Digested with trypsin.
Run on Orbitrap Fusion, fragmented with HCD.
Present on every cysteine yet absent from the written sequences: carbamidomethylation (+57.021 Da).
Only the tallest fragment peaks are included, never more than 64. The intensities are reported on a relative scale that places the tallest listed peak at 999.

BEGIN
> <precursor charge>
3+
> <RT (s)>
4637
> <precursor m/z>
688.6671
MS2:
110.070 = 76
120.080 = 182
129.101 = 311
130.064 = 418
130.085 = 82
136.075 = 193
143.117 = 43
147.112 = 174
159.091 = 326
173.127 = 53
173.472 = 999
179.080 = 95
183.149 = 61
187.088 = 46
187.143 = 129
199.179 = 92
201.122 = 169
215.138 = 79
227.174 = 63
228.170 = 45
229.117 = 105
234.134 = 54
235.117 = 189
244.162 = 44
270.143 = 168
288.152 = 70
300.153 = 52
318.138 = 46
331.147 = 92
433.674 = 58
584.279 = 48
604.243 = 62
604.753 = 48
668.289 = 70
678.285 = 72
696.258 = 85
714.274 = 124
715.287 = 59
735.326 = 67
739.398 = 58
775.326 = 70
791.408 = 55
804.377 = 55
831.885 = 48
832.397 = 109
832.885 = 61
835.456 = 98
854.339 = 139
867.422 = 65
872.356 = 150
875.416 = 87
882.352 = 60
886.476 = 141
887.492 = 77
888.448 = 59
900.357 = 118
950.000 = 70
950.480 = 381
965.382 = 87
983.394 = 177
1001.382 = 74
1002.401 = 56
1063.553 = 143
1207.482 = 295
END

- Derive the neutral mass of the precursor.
  Taking the proton mass 1.00728 off the m/z and then multiplying by 3 gives 2062.979 Da.

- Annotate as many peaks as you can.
  110.070 = Imm-H, 129.101 = y1-H2O, 130.085 = y1-NH3, 136.075 = Imm-Y, 147.112 = y1, 159.091 = Imm-W, 187.143 = y3++, 235.117 = b2, 331.147 = b3-H2O, 714.274 = b6, 835.456 = y7, 882.352 = b7-H2O, 886.476 = y8-CH4SO, 900.357 = b7, 950.480 = y8, 983.394 = b8-H2O, 1063.553 = y9

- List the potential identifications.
  HPNYDSWTIDSDIM(+15.99)LIK
Match confidence: 90%

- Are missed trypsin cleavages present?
  Missed sites: 0.

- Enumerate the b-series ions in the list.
  b2, b6 and b7.

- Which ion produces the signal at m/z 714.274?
  m/z 714.274 is due to b6, that is, the first 6 residues (HPNYDS), charge 1+.

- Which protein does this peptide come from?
  trypsin (ROHU_005031, A0A498LRA4), residues 93 to 109.